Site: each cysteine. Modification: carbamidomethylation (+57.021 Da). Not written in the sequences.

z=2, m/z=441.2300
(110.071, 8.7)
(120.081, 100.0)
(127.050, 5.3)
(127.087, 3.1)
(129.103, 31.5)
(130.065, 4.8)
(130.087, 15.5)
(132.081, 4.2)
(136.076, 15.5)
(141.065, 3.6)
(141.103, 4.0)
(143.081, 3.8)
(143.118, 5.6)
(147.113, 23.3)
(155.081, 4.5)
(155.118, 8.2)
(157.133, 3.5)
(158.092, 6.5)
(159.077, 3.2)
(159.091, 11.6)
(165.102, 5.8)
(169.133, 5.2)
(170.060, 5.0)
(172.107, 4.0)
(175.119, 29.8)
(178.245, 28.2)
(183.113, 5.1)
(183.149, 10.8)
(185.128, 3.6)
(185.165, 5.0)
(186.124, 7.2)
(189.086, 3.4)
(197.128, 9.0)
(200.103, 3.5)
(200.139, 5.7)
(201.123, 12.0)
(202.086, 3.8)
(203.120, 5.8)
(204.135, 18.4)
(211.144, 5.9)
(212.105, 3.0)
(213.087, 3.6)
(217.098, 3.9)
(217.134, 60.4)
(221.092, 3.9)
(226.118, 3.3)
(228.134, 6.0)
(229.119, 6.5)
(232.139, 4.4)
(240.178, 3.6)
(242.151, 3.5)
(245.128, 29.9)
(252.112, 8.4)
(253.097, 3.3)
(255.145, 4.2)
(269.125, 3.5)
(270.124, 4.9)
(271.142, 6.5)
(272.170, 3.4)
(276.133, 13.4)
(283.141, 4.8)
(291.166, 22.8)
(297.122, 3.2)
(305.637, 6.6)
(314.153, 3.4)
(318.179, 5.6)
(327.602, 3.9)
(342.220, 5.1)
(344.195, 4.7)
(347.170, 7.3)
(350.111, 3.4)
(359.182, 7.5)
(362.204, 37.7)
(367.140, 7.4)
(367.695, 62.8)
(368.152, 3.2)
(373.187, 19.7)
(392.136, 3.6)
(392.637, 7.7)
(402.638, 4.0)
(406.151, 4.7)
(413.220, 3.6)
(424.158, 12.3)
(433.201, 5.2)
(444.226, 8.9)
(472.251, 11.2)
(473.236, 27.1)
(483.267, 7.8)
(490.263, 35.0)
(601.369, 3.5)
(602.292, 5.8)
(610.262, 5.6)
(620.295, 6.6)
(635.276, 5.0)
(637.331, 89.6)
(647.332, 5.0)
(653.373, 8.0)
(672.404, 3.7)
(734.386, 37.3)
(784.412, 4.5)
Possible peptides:
1) FPFQASGK, 99%
Mass error: +1.3 ppm
Intensity explained: 60%
Backbone bonds with an ion: 7 of 7
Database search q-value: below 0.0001
Marked peaks: 147.113 -> y1+, 204.135 -> y2+, 291.166 -> y3+, 362.204 -> y4+, 490.263 -> y5+, 637.331 -> y6+, 734.386 -> y7+, 367.695 -> y7++, 245.128 -> b2+, 129.103 -> y1-H2O+, 130.087 -> y1-NH3+, 186.124 -> y2-H2O+, 344.195 -> y4-H2O+, 472.251 -> y5-H2O+, 473.236 -> y5-NH3+, 359.182 -> y7-NH3++, 217.134 -> a2+, 141.065 -> internal AS-H2O, 159.077 -> internal AS, 172.107 -> internal QA-CO, 200.103 -> internal QA, 276.133 -> internal FQ, 347.170 -> internal FQA, 373.187 -> internal PFQ, 444.226 -> internal PFQA, 120.081 -> immonium F

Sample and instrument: Taxon: Moorella thermoacetica ATCC 39073. Sample details: strain: ATCC 39073. The digesting enzyme was trypsin. Acquisition details: instrument Orbitrap Fusion Lumos, fragmentation HCD.